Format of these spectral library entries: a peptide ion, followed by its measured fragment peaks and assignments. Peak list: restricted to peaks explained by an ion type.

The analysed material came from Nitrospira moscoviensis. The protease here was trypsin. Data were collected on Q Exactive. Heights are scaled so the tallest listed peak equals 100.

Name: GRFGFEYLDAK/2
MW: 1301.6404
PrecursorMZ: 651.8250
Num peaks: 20
102.0551 9 immonium E
120.0807 18 immonium F
129.1018 95 y1-H2O
130.0860 49 y1-NH3
136.0753 44 immonium Y
147.1120 68 y1
197.1025 17 b2-NH3
200.1385 23 y2-H2O
201.1225 14 y2-NH3
214.1291 10 b2
218.1490 100 y2
333.1735 17 y3
565.2811 13 b5
643.3186 9 precursor-NH3++
694.3311 52 b6
857.3746 34 b7
942.4685 25 y8
970.4681 10 b8
1085.4983 93 b9
1156.5190 9 b10
Certainty: almost certain

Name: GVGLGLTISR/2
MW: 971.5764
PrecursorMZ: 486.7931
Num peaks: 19
72.0812 37 immonium V
74.0605 7 immonium T
86.0966 100 immonium L/I
112.0869 4 immonium R-NH3
129.1018 66 a2
143.1173 25 internal-GL-CO
157.0966 24 b2
171.1123 9 internal-GL
173.1280 10 internal-IS-CO
175.1183 22 y1
201.1226 4 internal-IS
214.1171 17 b3
245.1257 3 y2-NH3
262.1493 3 y2
476.2790 10 y4
589.3617 6 y5
646.3839 31 y6
759.4597 5 y7
816.4863 20 y8
Certainty: almost certain

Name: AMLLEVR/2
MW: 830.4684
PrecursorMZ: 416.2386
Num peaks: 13
72.0811 3 immonium V
84.0445 2 immonium E-H2O
86.0966 49 immonium L/I
102.0549 5 immonium E
112.0865 5 immonium R-NH3
158.0917 6 y1-NH3
175.0894 13 a2
175.1180 100 y1
203.0835 6 b2
274.1856 7 y2
403.2266 3 y3
516.3125 6 y4
629.3962 8 y5
Certainty: almost certain

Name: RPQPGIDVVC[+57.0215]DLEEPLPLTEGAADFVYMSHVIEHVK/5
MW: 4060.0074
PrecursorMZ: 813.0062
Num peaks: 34
294.1804 24 internal-PLT-H2O
312.1904 14 internal-PLT
375.1328 15 internal-VC[+57.0215]D
382.2186 15 b3
382.7053 13 b7++
383.1908 15 internal-PGID
383.2381 12 y3
389.1472 15 internal-C[+57.0215]DL
432.2375 19 b8++
512.2800 13 y4
518.1911 15 internal-C[+57.0215]DLE
619.3005 15 b11++
621.8158 11 y10++
625.3664 15 y5
649.3741 12 b6
740.3643 13 b13++
748.3681 27 y20+++
764.4014 100 b7
802.3981 15 y13++
804.8787 14 b14++
863.4686 90 b8
901.4494 10 b16-NH3++
901.9446 28 y16++
948.5291 20 y8
962.5394 59 b9
966.4658 14 y17++
1016.9932 25 y18++
1079.5677 19 y9
1122.0594 39 y20++
1227.1305 11 y22++
1237.5878 27 b11
1242.6226 38 y10
1341.6804 11 y11
1603.7814 12 y13
Certainty: almost certain